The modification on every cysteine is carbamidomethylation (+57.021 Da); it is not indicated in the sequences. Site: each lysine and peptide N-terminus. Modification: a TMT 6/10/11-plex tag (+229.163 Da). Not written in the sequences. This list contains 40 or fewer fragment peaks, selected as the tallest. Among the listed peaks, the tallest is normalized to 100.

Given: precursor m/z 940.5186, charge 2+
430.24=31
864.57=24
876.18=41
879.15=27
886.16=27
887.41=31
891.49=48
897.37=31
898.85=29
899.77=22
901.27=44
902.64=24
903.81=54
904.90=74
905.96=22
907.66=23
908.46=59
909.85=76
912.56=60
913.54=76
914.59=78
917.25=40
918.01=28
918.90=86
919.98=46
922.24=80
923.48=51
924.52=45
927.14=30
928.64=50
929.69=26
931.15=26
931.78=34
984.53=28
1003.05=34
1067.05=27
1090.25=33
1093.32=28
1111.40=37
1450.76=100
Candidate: SIPLESCFNINK, 55%; alternatively other, 45%
Measured neutral mass: 1879.023 Da
Ions assigned:
| m/z | ion |
|---|---|
| 864.57 | y5 |
| 1111.40 | y7 |
| 1450.76 | y10 |
| 430.24 | b2 |
| 931.78 | precursor-H2O^2 |

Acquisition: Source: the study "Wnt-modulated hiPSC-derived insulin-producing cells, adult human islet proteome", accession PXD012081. The specimen is from Homo sapiens. Conditions of this sample: run type: fraction series; material: hiPSC-derived pancreatic endocrine cells and adult pancreatic islets (mixed in TMT pool); extract: basic pH reversed-phase peptide fraction. Proteins were proteolysed with trypsin. Mass spectrometer: Orbitrap Fusion. Fragmentation method: CID. The fragment scans are low resolution (about ±0.5 m/z).